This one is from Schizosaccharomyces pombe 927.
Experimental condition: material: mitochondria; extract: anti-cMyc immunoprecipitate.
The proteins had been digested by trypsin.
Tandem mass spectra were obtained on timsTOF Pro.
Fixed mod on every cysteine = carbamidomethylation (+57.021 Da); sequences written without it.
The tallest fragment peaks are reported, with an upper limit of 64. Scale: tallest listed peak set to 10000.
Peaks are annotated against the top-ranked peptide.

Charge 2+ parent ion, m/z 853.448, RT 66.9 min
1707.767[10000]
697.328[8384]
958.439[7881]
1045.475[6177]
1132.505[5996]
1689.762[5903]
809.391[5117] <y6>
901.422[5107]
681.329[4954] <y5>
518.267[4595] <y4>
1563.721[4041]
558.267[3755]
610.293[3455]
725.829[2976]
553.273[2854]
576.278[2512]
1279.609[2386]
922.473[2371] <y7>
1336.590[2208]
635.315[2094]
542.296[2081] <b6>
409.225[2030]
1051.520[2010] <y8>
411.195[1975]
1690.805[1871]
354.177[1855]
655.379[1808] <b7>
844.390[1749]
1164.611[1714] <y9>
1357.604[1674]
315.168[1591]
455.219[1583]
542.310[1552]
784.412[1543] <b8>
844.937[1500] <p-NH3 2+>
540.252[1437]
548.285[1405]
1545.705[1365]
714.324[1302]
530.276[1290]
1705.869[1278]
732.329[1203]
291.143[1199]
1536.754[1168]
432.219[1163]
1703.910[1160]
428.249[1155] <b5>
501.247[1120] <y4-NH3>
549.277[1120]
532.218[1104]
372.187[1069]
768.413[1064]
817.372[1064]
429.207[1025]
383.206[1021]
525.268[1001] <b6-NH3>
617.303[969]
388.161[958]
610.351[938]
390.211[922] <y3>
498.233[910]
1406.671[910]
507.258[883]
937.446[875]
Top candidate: AAALTNLELQYQTNR
Posterior probability: 98%
Elemental formula: C73H120N22O25; Explained intensity: 21%; Bonds covered: 8 of 14; Species: Schizosaccharomyces pombe